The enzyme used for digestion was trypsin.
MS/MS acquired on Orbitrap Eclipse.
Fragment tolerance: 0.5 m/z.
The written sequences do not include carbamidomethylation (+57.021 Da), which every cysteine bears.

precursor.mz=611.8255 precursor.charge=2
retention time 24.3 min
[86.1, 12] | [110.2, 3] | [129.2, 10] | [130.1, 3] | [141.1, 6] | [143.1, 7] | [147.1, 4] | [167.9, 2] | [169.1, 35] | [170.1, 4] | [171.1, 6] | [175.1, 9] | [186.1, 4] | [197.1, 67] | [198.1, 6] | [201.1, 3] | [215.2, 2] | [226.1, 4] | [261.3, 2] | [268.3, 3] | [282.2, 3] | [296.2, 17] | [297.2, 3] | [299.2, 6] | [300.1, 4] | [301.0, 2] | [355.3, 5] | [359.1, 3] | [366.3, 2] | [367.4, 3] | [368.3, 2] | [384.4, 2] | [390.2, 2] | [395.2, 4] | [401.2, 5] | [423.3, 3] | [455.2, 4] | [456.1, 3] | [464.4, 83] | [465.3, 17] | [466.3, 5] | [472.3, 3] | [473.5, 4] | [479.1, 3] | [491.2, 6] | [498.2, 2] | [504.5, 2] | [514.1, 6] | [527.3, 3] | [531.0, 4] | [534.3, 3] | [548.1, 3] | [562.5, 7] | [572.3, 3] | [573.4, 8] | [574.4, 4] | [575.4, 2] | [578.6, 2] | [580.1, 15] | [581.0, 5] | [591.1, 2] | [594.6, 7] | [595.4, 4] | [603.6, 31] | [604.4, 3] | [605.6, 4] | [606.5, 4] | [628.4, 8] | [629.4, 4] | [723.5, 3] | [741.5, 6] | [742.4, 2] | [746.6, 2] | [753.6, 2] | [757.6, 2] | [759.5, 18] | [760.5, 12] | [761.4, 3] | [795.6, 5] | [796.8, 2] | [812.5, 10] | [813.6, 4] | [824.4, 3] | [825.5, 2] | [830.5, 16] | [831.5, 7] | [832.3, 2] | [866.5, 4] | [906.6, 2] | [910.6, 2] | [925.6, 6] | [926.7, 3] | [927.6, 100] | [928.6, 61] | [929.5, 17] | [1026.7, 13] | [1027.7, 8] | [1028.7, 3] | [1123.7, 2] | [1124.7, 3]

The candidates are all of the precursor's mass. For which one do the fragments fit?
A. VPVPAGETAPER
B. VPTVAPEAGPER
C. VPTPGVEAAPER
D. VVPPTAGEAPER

Chosen: A (VPVPAGETAPER).

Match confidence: near certain
Fragment ions: 927.6 is y9, 464.4 is b5, 197.1 is b2, 928.6 is y9+i, 169.1 is a2, 759.5 is y7, 296.2 is b3, 465.3 is b5+i, 830.5 is y8, 1026.7 is y10, 812.5 is y8-H2O, 175.1 is y1, 573.4 is y5, 1027.7 is y10+i, 831.5 is y8+i, 741.5 is y7-H2O, 401.2 is y3, 574.4 is y5+i, 472.3 is y4, 268.3 is a3, 1123.7 is y11